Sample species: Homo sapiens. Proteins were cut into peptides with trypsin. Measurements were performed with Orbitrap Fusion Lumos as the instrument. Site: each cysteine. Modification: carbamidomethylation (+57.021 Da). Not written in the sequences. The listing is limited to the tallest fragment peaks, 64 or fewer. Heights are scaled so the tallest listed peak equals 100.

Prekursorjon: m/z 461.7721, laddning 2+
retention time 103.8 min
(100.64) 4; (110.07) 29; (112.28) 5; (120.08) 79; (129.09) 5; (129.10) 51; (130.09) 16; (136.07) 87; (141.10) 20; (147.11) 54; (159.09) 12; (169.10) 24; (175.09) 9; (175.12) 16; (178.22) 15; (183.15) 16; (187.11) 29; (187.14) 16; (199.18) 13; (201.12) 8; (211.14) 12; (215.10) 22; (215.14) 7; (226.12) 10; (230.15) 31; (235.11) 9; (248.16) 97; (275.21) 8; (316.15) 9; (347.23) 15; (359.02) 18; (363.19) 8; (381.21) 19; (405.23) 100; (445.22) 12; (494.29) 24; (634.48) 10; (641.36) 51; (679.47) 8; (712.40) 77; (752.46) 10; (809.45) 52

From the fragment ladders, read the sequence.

Precursor m/z 461.7721 at 2+ works out to 921.530 Da neutral mass.

y ions, from the C-terminus, starting at water plus a proton (19.018):
y1 147.11: +128.09 = K
y3 381.21: +234.10 = perhaps A + Y, or F + S, or H + P (order unknown)
y4 494.29: +113.08 = L/I
y5 641.36: +147.07 = F
y6 712.40: +71.04 = A
y7 809.45: +97.05 = P
End of the y ladder to MH+: 113.09 = L/I

The steps fix LPAFL<234.10>K, where a mass stands for residues that they leave open. L = Leu or Ile.

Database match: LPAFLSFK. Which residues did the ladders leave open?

234.10: SF, 234.100 by calculation
The peptide's calculated mass is 921.532 Da.

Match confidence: 99%
Fragment matches:
ion	m/z
y1	147.11
y3	381.21
y4	494.29
y5	641.36
y6	712.40
y7	809.45
y7^2+	405.23
b2	211.14
y1-H2O	129.10
y1-NH3	130.09
a2	183.15
internal-PA-CO	141.10
internal-PA	169.10
internal-LS	201.12
internal-SF	235.11
imm(F)	120.08